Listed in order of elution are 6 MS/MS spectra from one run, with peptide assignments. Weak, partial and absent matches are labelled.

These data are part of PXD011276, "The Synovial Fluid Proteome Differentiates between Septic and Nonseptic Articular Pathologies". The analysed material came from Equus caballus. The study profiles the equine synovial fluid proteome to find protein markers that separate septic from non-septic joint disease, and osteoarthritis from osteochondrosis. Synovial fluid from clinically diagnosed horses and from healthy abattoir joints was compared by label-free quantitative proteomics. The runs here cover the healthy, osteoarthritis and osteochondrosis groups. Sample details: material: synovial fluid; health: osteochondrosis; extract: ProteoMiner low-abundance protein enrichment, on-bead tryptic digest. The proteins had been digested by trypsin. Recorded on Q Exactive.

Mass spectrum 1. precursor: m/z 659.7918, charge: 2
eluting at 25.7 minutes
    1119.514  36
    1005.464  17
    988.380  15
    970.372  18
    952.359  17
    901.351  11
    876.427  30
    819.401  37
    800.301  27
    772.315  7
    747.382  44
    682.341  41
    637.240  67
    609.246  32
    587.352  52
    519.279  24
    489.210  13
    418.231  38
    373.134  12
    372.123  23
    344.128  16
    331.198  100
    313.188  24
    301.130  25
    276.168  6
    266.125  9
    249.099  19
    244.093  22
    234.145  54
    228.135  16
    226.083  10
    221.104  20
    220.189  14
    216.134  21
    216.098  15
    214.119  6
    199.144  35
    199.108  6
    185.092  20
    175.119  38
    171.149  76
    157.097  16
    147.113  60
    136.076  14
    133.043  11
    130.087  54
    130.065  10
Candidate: C(pyrocam)EVQHYTSPSK (likely, 70%); anything else (long shot, 30%)
Observed mass: 1317.569 Da
Peak labels: 331.20 is y3; 637.24 is b5; 147.11 is y1; 130.09 is y1-NH3; 234.15 is y2; 682.34 is y6; 418.23 is y4; 819.40 is y7; 609.25 is a5; 800.30 is b6; 301.13 is internal HY; 519.28 is y5; 313.19 is y3-H2O; 372.12 is b3; 216.13 is y2-H2O; 185.09 is internal SP; 970.37 is b8-H2O; 157.10 is internal SP-CO; 228.14 is internal VQ; 344.13 is a3; 988.38 is b8; 136.08 is imm(Y); 489.21 is internal HYTS; 901.35 is b7; 266.13 is internal QH

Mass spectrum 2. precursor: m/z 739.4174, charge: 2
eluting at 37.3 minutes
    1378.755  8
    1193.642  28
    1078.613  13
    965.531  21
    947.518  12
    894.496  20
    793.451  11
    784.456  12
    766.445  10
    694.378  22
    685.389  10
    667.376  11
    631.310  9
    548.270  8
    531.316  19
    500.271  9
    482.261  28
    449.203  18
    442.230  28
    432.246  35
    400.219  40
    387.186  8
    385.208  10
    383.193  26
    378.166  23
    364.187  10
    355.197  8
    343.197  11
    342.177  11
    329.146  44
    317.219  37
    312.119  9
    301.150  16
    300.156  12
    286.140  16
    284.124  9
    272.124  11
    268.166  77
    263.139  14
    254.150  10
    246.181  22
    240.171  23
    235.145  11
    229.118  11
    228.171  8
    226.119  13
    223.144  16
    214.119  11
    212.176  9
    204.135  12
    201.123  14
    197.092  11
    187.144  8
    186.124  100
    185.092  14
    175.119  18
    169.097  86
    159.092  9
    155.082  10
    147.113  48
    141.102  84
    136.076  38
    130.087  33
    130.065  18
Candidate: (cam)-VKDLATVYVDAVK (likely, 65%); VK(cam)DLATVYVDAVK (long shot, 10%); anything else (long shot, 25%)
Positional isomers that this scan does not fully resolve.
Observed mass: 1476.820 Da
Peak labels (top candidate): 268.17 is b2-NH3; 147.11 is y1; 400.22 is b3; 136.08 is imm(Y); 317.22 is y3; 432.25 is y4; 130.09 is y1-NH3; 1193.64 is y11; 383.19 is b3-NH3; 378.17 is internal YVD; 694.38 is y6; 246.18 is y2; 965.53 is y9; 894.50 is y8; 531.32 is y5; 449.20 is internal YVDA; 286.14 is internal VDA; 201.12 is internal TV; 263.14 is internal VY; 1078.61 is y10; 784.46 is b7; 300.16 is internal DLA; 947.52 is b8; 793.45 is y7; 667.38 is b6-H2O; 235.15 is internal VY-CO; 229.12 is internal DL; 343.20 is b6 2+; 685.39 is b6; 385.21 is internal VDAV; 364.19 is internal TVY; 766.45 is b7-H2O; 228.17 is y2-H2O

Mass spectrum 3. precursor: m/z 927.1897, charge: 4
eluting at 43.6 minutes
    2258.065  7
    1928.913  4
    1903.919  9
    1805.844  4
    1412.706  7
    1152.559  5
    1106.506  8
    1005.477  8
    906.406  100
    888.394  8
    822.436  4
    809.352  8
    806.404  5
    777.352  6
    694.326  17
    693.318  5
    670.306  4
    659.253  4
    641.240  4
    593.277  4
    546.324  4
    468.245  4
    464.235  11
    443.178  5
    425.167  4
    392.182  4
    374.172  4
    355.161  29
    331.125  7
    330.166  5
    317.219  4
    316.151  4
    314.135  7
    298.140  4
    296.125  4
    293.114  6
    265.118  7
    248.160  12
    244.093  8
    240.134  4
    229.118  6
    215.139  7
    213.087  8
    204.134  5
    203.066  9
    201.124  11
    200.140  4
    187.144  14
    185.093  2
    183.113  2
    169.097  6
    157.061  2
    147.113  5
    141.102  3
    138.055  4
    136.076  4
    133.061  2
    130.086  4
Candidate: TLDPEHLGQN(deam)GVQREEVPAADLSDQVPDTESETK (very likely, 85%); TLDPEHLGQ(deam)NGVQREEVPAADLSDQVPDTESETK (long shot, 5%)
Positional isomers that this scan does not fully resolve.
Precursor error: +0.2 ppm
Protein: Complement C3 (C3, A0A9L0RG95)
Observed mass: 3704.730 Da
Peak labels (top candidate): 906.41 is y8; 355.16 is internal PAAD; 694.33 is y6; 187.14 is a2; 248.16 is y2; 464.24 is y4; 201.12 is internal LS; 203.07 is internal SD; 1903.92 is b17; 244.09 is internal QN(deam); 213.09 is internal DP; 1005.48 is y9; 809.35 is y7; 1106.51 is b10; 888.39 is y8-H2O; 314.14 is internal PDT; 215.14 is b2; 331.13 is internal SDQ; 2258.07 is b21; 169.10 is internal PA; 229.12 is internal LD; 806.40 is b7; 693.32 is b6; 330.17 is b3; 443.18 is internal PDTE; 147.11 is y1; 296.13 is internal PDT-H2O; 593.28 is y5; 240.13 is internal PAA; 298.14 is internal DLS-H2O; 659.25 is internal PDTESE; 468.25 is internal PAADL; 316.15 is internal DLS; 130.09 is y1-NH3; 141.10 is internal PA-CO; 185.09 is internal DP-CO; 183.11 is internal LS-H2O

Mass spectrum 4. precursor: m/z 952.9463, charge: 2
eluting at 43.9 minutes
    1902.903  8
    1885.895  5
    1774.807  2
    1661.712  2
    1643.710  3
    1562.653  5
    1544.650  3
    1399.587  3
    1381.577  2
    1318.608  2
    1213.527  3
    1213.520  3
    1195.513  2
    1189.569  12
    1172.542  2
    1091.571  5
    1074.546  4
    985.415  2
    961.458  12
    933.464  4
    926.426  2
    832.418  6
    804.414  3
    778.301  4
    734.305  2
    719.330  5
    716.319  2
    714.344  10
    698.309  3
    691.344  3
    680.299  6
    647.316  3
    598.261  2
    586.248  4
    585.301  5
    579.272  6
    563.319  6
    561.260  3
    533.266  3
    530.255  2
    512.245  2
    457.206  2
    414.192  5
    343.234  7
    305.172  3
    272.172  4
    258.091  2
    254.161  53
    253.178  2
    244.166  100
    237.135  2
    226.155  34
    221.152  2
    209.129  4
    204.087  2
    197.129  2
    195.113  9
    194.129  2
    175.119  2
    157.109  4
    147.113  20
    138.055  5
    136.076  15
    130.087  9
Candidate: RPC(cam)FSALELDEGYVPK with an aluminium ion in place of three protons (+23.958 Da) (unlocalised) (very likely, 90%)
Protein: Albumin (ALB, P35747)
Observed mass: 1903.878 Da
Peak labels: 244.17 is y2; 254.16 is b2; 226.16 is y2-H2O; 147.11 is y1; 136.08 is imm(Y); 1189.57 is b10; 961.46 is b8; 130.09 is y1-NH3; 343.23 is y3; 563.32 is y5; 832.42 is b7; 719.33 is b6; 1562.65 is b13; 414.19 is b3; 933.46 is a8; 1074.55 is b9; 1643.71 is b14-H2O; 804.41 is a7; 1544.65 is b13-H2O; 1399.59 is b12; 533.27 is a4; 698.31 is y6-H2O; 561.26 is b4; 1381.58 is b12-H2O; 237.14 is b2-NH3; 1661.71 is b14; 197.13 is internal VP; 1172.54 is b10-NH3; 926.43 is y8-H2O; 716.32 is y6; 258.09 is internal PC(cam)

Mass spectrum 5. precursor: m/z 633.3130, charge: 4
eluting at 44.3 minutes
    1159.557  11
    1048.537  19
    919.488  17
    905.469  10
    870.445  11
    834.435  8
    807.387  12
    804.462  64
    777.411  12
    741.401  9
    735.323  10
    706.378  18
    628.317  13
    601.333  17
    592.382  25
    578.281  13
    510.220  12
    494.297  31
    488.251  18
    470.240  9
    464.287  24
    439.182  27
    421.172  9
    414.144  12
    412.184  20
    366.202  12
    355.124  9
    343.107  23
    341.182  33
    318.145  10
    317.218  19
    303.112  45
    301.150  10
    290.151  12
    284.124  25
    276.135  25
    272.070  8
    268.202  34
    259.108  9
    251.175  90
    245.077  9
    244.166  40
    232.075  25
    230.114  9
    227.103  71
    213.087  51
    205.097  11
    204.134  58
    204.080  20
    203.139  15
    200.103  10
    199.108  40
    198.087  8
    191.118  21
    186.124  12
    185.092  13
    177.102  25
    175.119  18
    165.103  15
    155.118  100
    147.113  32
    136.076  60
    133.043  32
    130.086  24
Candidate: (+26)-LKPEPDAQC(cam)AAFQEDPDKFLGK (very likely, 85%); anything else (long shot, 15%)
Precursor error: +0.8 ppm
Observed mass: 2529.223 Da
Peak labels: 251.18 is b2-NH3; 804.46 is y7; 204.13 is y2; 303.11 is internal C(cam)AA; 268.20 is b2; 341.18 is internal PDK; 147.11 is y1; 133.04 is imm(C(cam)); 494.30 is b4; 439.18 is internal PEPD; 284.12 is internal PDA; 592.38 is y5; 464.29 is y4; 130.09 is y1-NH3; 412.18 is internal PDAQ; 1048.54 is y9; 317.22 is y3; 488.25 is internal PDKF; 706.38 is b6; 919.49 is y8; 601.33 is internal PDKFL; 777.41 is b7; 510.22 is internal PEPDA; 186.12 is y2-H2O; 290.15 is internal AAF; 1159.56 is y10-NH3; 905.47 is b8

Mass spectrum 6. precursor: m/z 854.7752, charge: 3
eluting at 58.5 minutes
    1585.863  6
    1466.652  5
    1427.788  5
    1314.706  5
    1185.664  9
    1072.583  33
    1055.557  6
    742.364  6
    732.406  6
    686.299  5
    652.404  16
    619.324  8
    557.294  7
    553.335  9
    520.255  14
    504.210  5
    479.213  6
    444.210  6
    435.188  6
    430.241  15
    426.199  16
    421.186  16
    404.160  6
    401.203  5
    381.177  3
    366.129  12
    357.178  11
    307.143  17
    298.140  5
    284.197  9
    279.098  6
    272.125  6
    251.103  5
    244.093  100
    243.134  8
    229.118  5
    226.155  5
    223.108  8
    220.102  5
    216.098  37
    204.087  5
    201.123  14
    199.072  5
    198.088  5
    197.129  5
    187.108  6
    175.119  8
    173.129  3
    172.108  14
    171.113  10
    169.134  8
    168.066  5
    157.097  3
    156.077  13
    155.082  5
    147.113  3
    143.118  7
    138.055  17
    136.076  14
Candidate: (cam)-ADLSYDVGVSALEIPKDIVVNC(cam)K (likely, 75%); anything else (long shot, 25%)
Observed mass: 2561.304 Da
Peak labels: 244.09 is b2; 216.10 is a2; 1072.58 is y9; 307.14 is y2; 652.40 is internal PKDIVV; 426.20 is b4-H2O; 421.19 is y3; 520.26 is y4; 201.12 is internal LS; 136.08 is imm(Y); 366.13 is internal SYD; 357.18 is b3; 1185.66 is y10; 553.34 is internal PKDIV; 243.13 is internal LE; 223.11 is internal SY-CO; 619.32 is y5; 732.41 is y6; 1585.86 is y14; 444.21 is b4; 279.10 is internal YD; 479.21 is internal DLSY; 1055.56 is y9-NH3; 404.16 is y3-NH3; 435.19 is internal YDVG; 272.13 is internal DVG; 187.11 is internal VS; 1427.79 is y12; 401.20 is internal SALE; 1314.71 is y11; 226.16 is internal PK; 251.10 is internal SY; 229.12 is internal DL; 157.10 is internal VG; 147.11 is y1; 173.13 is internal LS-CO